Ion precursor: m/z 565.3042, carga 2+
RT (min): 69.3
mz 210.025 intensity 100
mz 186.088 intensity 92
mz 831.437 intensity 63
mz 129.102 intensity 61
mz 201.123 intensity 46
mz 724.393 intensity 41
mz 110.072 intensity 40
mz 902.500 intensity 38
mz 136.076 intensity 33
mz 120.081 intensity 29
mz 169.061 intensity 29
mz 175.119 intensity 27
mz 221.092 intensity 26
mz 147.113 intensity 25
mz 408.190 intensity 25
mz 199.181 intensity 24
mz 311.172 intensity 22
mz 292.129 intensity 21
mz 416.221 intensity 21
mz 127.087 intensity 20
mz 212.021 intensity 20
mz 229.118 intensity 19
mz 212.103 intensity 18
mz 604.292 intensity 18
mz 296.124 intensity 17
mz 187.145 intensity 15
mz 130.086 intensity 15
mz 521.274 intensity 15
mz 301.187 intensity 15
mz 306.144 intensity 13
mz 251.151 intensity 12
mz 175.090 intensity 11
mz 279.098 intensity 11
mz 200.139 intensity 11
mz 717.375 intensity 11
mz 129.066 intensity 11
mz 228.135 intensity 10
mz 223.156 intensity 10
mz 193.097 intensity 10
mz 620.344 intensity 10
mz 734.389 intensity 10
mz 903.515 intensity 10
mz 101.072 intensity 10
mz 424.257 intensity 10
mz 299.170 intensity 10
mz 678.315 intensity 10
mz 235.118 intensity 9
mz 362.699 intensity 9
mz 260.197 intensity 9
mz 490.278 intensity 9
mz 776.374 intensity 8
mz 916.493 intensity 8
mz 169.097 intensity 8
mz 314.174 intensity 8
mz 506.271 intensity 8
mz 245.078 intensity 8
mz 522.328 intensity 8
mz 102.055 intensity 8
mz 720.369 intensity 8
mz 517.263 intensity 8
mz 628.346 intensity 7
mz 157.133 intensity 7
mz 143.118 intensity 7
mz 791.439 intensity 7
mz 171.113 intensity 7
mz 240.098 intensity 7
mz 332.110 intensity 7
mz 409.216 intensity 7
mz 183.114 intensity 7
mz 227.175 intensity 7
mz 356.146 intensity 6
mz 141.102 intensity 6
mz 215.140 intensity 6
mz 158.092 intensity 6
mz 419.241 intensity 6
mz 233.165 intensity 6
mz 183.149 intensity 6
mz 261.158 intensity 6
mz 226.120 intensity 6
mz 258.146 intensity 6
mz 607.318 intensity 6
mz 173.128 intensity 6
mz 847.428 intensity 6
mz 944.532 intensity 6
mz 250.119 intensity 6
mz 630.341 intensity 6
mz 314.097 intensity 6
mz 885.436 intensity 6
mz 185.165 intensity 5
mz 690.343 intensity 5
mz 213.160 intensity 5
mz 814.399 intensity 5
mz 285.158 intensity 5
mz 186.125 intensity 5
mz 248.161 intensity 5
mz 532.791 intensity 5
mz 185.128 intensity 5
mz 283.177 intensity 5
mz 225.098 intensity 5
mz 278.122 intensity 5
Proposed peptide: GQLPNVIC[Carbamidomethyl]TK
Confidence in the match: almost certain
Other possibilities: n/a
PTMs: carbamidomethylation on C8 | Formula: C48H84N14O15S | Calculated mass: 1128.5961 Da | Share of listed intensity explained: 30% | Bonds covered: 8 of 9 | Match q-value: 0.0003 | Protein: Uncharacterized protein (DPMN_116489, A0A9D4QU00) | Residues: 115-124
Labelled peaks: y1 (147.11), y2 (248.16), y3 (408.19), y4 (521.27), y5 (620.34), y6 (734.39), y7 (831.44), y7^2+ (416.22), y8 (944.53), b2 (186.09), b3 (299.17), y1-H2O (129.10), y1-NH3 (130.09), y7-NH3 (814.40), b2-NH3 (169.06), a2 (158.09), internal PNV (311.17), internal LPNV (424.26), Q immonium (101.07)

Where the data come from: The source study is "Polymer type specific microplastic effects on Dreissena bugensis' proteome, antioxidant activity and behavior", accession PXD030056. Organism: Dreissena rostriformis bugensis. The digest was prepared with trypsin. The instrument used was Q Exactive HF-X.